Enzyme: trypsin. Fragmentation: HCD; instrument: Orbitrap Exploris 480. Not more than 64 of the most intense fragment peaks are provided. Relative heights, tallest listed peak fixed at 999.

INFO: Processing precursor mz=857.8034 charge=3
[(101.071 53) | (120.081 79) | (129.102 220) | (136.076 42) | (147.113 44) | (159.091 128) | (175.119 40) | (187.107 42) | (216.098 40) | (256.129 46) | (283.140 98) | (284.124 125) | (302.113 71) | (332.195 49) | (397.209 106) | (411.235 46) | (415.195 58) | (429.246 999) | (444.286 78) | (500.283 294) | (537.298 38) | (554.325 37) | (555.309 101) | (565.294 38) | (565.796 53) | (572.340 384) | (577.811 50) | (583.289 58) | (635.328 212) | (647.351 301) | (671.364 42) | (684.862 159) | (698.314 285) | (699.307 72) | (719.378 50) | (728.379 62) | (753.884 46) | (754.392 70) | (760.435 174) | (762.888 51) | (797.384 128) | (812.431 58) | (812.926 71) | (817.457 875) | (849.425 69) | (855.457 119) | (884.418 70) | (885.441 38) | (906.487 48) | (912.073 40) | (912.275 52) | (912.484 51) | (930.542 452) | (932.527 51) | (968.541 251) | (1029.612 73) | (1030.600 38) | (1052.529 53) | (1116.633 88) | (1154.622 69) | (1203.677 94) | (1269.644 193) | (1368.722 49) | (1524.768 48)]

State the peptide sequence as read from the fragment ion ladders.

Taking the precursor at m/z 857.8034 with its charge of 3+, we get a neutral mass of 2570.388 Da.

Stepping through the y ions from the C-terminus, beginning from water plus a proton (19.018):
y1 147.113: +128.095 = K
y3 332.195: +185.082 = a gap consistent with A + N, or G + Q
y4 429.246: +97.051 = P
y5 500.283: +71.037 = A
y6 647.351: +147.068 = F
y7 760.435: +113.084 = L/I
y8 817.457: +57.022 = G
y9 930.542: +113.085 = L/I
y10 1029.612: +99.070 = V
y11 1116.633: +87.021 = S
y12 1203.677: +87.044 = S
Intact peptide (MH+) less the final y ion: 1367.72 = an unassigned stretch

b-ion ladder, read starting at the N-terminus, from a single proton (1.007):
b? 444.286: +443.279 = an unassigned stretch
b? 572.340: +128.054 = Q
b? 855.457: +283.117 = a gap consistent with P + W
b? 968.541: +113.084 = L/I
b? 1154.622: +186.081 = W
b? 1269.644: +115.022 = D
b? 1368.722: +99.078 = V

Result: [443.279]Q[283.117]LWDVSSVLGLFAP[185.082]K, incomplete where a mass is shown. Each L may be isoleucine.

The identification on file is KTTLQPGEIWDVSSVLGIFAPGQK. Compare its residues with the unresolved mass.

443.279 = KTTL (calculated 443.274)
283.117 = PGE (calculated 283.117)
185.082 = GQ (calculated 185.080)
Calculated mass 2570.374 Da; observed 2570.388 Da.

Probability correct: 99%
Fragment matches: [(147.113, "y1+"), (332.195, "y3+"), (429.246, "y4+"), (500.283, "y5+"), (647.351, "y6+"), (760.435, "y7+"), (817.457, "y8+"), (930.542, "y9+"), (1029.612, "y10+"), (1116.633, "y11+"), (1203.677, "y12+"), (444.286, "b4+"), (572.340, "b5+"), (855.457, "b8+"), (968.541, "b9+"), (1154.622, "b10+"), (577.811, "b10++"), (1269.644, "b11+"), (635.328, "b11++"), (1368.722, "b12+"), (684.862, "b12++"), (728.379, "b13++"), (906.487, "b17++"), (129.102, "y1-H2O+"), (411.235, "y4-H2O+"), (554.325, "b5-H2O+"), (555.309, "b5-NH3+"), (719.378, "b13-H2O++"), (1524.768, "b14-H2O+"), (762.888, "b14-H2O++"), (812.431, "b15-H2O++"), (187.107, "int(VS)"), (283.140, "int(QPG)"), (284.124, "int(PGE)"), (302.113, "int(WD)"), (397.209, "int(PGEI)"), (415.195, "int(IWD)"), (583.289, "int(PGEIW)"), (698.314, "int(PGEIWD)"), (101.071, "imm(Q)"), (120.081, "imm(F)"), (159.091, "imm(W)"), (812.926, "b15-H2O++ isotope")]